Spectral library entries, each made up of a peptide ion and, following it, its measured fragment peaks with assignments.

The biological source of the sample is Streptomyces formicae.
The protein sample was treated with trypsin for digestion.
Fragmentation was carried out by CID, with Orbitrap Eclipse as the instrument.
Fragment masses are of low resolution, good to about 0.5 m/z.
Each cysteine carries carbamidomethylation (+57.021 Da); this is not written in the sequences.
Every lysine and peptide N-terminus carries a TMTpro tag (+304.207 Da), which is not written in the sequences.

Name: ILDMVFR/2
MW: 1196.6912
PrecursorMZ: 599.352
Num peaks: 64
175.10 2 y(1)
230.16 3
305.15 8 y(2)-17
322.14 2 y(2)
390.29 3 a(1)
404.32 1
418.26 13 b(1)
438.71 1
451.27 3
452.28 3
478.37 1
513.72 2
531.34 3 b(2)
549.78 2
551.96 6
552.33 100 y(4)
553.33 5 y(4)+i
555.38 2
559.30 4
561.50 2
562.52 3
563.24 2
563.76 2
564.20 3
564.61 2
569.25 2
571.37 2
578.05 3
581.28 17
582.13 4
590.38 10 prec-18^2
618.77 2
645.34 4
645.79 2
646.36 94 b(3)
647.00 1
647.38 6
654.22 3
654.87 3
667.25 3 y(5)
677.32 1
724.31 1
777.47 12 b(4)
780.42 15 y(6)
781.23 2 y(6)+i
848.48 2 a(5)
876.48 25 b(5)
877.43 3 b(5)+i
968.47 8
1023.56 20 b(6)
1024.63 1 b(6)+i
1025.51 1
1036.55 2
1037.58 24
1038.57 7
1039.49 7
1040.09 2
1040.56 58
1041.55 38
1042.53 13
1043.52 17
1044.61 3
1068.45 4
1069.52 2
Match probability: 99%